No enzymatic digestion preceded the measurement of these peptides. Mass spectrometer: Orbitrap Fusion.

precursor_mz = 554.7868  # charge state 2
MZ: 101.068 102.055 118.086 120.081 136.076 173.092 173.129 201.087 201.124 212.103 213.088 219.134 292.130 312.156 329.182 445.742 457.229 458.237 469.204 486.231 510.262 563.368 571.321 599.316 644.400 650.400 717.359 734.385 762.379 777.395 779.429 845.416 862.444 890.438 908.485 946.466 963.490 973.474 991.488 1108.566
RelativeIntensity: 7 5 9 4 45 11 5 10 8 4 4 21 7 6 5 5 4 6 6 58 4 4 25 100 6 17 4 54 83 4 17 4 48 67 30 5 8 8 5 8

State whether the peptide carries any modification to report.
No, nothing to report.

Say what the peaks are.
118.086	y1 +V
219.134	y2 +T
486.231	b4
599.316	b5 +I
762.379	b6 +Y
890.438	b7 +Q
991.488	b8 +T
201.124	y2-H2O
329.182	y3-H2O
469.204	b4-NH3
973.474	b8-H2O
458.237	a4
571.321	a5
734.385	a6
862.444	a7
963.490	a8
1108.566	p
173.092	EA-CO internal
201.087	EA internal
292.130	YQ internal
102.055	immonium E
136.076	immonium Y

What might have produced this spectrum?
REAEIYQTV (prob. 99%)

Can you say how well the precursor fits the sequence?
m/z (calc) = 554.7853; error = +2.7 ppm.

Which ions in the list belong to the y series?
y1 and y2.